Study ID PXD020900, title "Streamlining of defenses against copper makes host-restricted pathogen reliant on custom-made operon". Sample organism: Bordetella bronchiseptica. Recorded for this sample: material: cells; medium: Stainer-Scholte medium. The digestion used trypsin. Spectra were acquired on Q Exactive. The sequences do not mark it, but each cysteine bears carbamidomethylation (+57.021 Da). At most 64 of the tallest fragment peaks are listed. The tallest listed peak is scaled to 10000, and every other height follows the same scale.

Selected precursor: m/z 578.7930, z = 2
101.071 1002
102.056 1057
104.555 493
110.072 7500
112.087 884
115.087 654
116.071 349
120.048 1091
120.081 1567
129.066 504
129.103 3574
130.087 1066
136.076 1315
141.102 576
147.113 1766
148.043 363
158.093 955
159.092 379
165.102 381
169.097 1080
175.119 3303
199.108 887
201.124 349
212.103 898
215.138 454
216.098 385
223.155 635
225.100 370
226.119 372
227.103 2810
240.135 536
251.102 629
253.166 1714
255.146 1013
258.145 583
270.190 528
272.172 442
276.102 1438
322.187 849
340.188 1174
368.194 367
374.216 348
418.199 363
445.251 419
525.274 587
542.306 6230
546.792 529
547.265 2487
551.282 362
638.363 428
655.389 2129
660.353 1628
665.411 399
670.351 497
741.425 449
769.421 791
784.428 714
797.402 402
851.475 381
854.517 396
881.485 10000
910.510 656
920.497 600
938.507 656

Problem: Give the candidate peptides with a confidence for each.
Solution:
- AGM(+15.99)PELPAAQR (confidence 99%)

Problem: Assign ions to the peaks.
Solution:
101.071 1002 a2
102.056 1057 imm E
104.555 493 ?
110.072 7500 ?
112.087 884 imm R-NH3
115.087 654 ?
116.071 349 ?
120.048 1091 ?
120.081 1567 ?
129.066 504 b2
129.103 3574 ?
130.087 1066 ?
136.076 1315 ?
141.102 576 ?
147.113 1766 ?
148.043 363 ?
158.093 955 y1-NH3
159.092 379 ?
165.102 381 ?
169.097 1080 ?
175.119 3303 y1
199.108 887 ?
201.124 349 ?
212.103 898 b3-CH4SO
215.138 454 ?
216.098 385 ?
223.155 635 ?
225.100 370 ?
226.119 372 ?
227.103 2810 ?
240.135 536 internal PAA
251.102 629 ?
253.166 1714 ?
255.146 1013 ?
258.145 583 ?
270.190 528 ?
272.172 442 ?
276.102 1438 b3
322.187 849 ?
340.188 1174 internal PEL
368.194 367 internal PAAQ
374.216 348 y3
418.199 363 ?
445.251 419 y4
525.274 587 y5-NH3
542.306 6230 y5
546.792 529 precursor-CH4SO 2+
547.265 2487 ?
551.282 362 b6-CH4SO
638.363 428 y6-NH3
655.389 2129 y6
660.353 1628 ?
665.411 399 ?
670.351 497 ?
741.425 449 ?
769.421 791 ?
784.428 714 y7
797.402 402 ?
851.475 381 ?
854.517 396 ?
881.485 10000 y8
910.510 656 ?
920.497 600 ?
938.507 656 ?

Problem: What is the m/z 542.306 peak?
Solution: Ion y5 is the peak at m/z 542.306: the last 5 residues (PAAQR), charge 1+.

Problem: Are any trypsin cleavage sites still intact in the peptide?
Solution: Missed sites: 0.

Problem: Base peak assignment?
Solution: The identity of the m/z 881.485 peak is y8: the last 8 residues (PELPAAQR), charge 1+.